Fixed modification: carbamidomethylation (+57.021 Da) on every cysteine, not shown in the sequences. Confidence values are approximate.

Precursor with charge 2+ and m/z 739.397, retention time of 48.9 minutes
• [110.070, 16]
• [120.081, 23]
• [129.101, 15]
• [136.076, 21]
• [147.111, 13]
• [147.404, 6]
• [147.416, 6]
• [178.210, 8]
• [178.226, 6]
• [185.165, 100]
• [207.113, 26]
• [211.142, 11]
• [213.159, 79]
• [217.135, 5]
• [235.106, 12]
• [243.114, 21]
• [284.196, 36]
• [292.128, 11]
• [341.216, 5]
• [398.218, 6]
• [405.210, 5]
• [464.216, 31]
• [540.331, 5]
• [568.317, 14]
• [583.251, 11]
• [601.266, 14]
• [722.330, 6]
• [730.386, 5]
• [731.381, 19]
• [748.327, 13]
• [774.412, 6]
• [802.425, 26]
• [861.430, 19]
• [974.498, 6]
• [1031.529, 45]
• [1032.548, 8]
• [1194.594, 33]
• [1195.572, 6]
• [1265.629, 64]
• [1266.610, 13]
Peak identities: y_4 (464.216), y_5 +H (601.266), y_6 +F (748.327), y_7 +L (861.430), y_8 +L (974.498), y_9 +G (1031.529), y_10 +Y (1194.594), y_11 +A (1265.629), b_2 +VI (213.159), b_3 +A (284.196), y_2-H2O (235.106), a_2 (185.165), precursor-H2O²⁺ (730.386), int. AYG (292.128), int. LFH (398.218), int. IAYG (405.210), immonium H (110.070), immonium F (120.081), immonium Y (136.076), y_9 M+1 (1032.548)
Proposed sequence: VIAYGLLFHPNAY (prob. 0.99)
PTMs: none
Specificity: one end was not made by the enzyme
Order not shown by the fragments: V1-I2, P10-Y13

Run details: The sample: run type: standard; material: synthetic tryptic peptide pool. Which instrument and fragmentation? Orbitrap Fusion ETD and HCD. No biological sample was used; the peptides were synthesised.